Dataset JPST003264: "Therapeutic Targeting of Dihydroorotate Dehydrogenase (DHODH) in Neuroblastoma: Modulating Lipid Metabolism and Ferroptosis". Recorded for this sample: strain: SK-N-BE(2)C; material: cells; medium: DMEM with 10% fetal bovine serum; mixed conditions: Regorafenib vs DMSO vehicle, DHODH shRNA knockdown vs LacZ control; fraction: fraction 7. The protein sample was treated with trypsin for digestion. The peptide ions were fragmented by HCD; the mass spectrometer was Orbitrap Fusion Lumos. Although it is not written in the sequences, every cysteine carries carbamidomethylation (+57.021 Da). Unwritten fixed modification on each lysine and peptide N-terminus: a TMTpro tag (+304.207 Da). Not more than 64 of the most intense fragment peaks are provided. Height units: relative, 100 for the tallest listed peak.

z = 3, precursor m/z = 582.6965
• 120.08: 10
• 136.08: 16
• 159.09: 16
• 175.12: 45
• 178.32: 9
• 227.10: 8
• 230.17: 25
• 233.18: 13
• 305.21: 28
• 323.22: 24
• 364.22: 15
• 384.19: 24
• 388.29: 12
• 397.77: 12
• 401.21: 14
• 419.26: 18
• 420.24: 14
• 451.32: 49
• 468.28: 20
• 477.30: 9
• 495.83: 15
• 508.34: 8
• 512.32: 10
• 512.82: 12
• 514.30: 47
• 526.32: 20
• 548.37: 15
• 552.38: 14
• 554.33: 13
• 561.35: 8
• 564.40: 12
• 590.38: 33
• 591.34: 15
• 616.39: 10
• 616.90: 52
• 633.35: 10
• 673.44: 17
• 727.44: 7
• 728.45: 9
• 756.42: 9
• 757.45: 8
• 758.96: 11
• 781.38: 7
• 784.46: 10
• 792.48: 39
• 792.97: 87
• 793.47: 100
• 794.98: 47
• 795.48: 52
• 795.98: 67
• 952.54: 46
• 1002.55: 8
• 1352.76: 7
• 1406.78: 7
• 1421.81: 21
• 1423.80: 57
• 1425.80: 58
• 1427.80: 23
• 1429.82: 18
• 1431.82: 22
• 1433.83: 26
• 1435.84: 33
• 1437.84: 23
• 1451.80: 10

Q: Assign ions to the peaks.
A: 175.12 is y(1), 401.21 is y(3), 514.30 is y(4), 756.42 is y(6), 952.54 is y(8), 397.77 is b(2) 2+, 495.83 is b(4) 2+, 552.38 is b(5) 2+, 616.90 is b(6) 2+, 673.44 is b(7) 2+, 384.19 is y(3)-NH3, 305.21 is tag ion

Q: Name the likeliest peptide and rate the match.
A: GKPVLELPER (prob. 0.99)

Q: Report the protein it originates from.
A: Helicase-like transcription factor (HLTF, Q14527), residues 652 to 661.

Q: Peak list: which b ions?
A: b2, b4, b5, b6 and b7.

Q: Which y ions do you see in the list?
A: y1, y3, y4, y6 and y8.